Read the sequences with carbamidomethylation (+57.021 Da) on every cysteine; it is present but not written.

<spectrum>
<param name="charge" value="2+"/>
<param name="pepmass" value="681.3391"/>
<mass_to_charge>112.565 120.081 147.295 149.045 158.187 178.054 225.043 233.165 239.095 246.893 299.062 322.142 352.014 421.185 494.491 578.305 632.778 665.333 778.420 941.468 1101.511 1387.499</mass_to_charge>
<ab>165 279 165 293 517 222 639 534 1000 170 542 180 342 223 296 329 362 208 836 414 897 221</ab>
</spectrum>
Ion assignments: y9 1101.51, y7 778.42, a2 233.17, y8 941.47, y5 578.31, imm. F 120.08, b3 421.19, y6 665.33
Potential peptides:
  FLCYLSQAGFR (confidence 99%)
Mods: only the fixed ones | Calculated monoisotopic mass: 1360.6598 Da | Precursor mass error: +2.8 ppm | Explained intensity: 42% | Cleavages seen: 5 of 10 | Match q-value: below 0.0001 | Protein: tRNA (guanine(27)-N(2))-dimethyltransferase (TRMT1L, Q7Z2T5) | Protein positions: 654-664 | Organism: Homo sapiens | Order not fixed by the main ion series: F1-L2, Q7-R11

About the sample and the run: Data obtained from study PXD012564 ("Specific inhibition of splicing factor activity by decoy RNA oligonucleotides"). Material from Homo sapiens was analysed. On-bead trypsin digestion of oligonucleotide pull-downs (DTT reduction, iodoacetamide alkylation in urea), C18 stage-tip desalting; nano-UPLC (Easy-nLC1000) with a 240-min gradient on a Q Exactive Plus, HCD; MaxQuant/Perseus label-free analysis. Recorded for this sample: strain: HEK293; material: nuclear extract; extract: biotinylated RNA oligonucleotide pull-down. Protease used: trypsin. These are deconvoluted peaks, so an ion of higher charge, the precursor included, can appear at its 1+ m/z.